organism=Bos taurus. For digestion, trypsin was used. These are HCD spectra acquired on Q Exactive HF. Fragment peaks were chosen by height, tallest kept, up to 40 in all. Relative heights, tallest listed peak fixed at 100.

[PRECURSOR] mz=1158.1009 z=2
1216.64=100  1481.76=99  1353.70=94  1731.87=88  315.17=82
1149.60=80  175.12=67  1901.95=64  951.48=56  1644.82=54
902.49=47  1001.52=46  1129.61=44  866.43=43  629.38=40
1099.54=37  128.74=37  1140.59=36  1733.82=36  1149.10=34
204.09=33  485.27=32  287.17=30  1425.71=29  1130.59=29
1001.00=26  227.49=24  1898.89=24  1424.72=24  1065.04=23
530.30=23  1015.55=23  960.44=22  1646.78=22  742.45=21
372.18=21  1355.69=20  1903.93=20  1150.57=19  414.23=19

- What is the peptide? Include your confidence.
  VSGAVGLSYGAHSNLC(+57.02)INQIVR
Match confidence: 99%
Other contenders: none found

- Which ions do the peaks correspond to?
  y1+: 175.12
y5+: 629.38
y6+: 742.45
y7+: 902.49
y9+: 1129.61
y10+: 1216.64
y11+: 1353.70
y12+: 1424.72
y13+: 1481.76
y14+: 1644.82
y15+: 1731.87
y15++: 866.43
y17+: 1901.95
y17++: 951.48
y20++: 1065.04
b4+: 315.17
b5+: 414.23
b12+: 1099.54
precursor-H2O++: 1149.10
precursor-NH3++: 1149.60

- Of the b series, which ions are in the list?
  b4, b5 and b12.

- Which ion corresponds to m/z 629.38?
  m/z 629.38 is due to y5+, that is, the last 5 residues (NQIVR), charge 1+.

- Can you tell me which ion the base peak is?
  Assignment for m/z 1216.64: y10+, i.e. the last 10 residues (SNLCINQIVR), charge 1+.

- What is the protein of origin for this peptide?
  Isovaleryl-CoA dehydrogenase, mitochondrial (IVD, Q3SZI8), residues 121 to 142.